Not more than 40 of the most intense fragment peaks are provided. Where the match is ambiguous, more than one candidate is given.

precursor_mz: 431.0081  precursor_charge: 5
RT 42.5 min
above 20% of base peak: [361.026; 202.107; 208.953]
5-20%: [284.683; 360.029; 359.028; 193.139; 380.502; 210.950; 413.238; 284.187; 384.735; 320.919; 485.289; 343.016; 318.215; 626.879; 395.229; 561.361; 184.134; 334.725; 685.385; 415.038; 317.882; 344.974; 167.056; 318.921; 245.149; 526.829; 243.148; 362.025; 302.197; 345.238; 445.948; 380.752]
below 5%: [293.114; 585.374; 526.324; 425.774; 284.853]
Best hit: YEIDLDTSDHAHLEHISR (0.60)
Observed mass: 2150.004 Da
Assigned peaks: b2 (293.11)

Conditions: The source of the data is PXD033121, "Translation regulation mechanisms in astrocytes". Sample organism: Mus musculus. Digestion: trypsin. Which instrument and fragmentation? Q Exactive HF and HCD.